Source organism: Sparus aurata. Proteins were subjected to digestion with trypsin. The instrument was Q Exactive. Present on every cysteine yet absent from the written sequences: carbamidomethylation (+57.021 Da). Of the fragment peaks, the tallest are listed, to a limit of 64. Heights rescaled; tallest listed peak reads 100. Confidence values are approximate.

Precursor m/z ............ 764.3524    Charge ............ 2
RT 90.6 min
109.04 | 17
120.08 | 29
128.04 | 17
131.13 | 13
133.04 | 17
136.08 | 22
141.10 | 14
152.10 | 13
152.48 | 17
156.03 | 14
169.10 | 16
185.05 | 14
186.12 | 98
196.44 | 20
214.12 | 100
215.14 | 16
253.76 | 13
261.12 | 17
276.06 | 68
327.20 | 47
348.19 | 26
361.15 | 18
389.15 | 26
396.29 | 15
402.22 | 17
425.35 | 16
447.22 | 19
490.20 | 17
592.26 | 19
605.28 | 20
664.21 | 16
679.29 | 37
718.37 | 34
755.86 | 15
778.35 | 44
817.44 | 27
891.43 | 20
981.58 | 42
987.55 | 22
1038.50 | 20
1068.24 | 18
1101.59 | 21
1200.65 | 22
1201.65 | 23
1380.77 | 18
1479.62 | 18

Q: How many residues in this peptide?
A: Its length is 14 residues.

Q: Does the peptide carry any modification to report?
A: No, none to report.

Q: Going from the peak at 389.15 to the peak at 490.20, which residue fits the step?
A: For a gap of 101.05, the match is threonine (T), with residue mass 101.05.

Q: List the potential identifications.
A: CDITFLVSEDGSGK
Est. probability: 0.99

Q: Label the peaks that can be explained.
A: Imm-F 120.08 | a(1) 133.04 | y(2)-18 186.12 | b(2) 276.06 | y(4) 348.19 | a(3) 361.15 | b(3) 389.15 | b(4) 490.20 | y(6) 592.26 | y(7) 679.29 | y(8) 778.35 | y(9) 891.43 | y(10) 1038.50

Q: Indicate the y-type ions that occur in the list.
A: y4, y6, y7, y8, y9 and y10.

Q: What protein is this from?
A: Phosphotransferase (LOC115594786, A0A671VAU4), residues 431 to 444.

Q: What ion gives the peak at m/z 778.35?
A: The peak at m/z 778.35 is y(8): the last 8 residues (VSEDGSGK), charge 1+.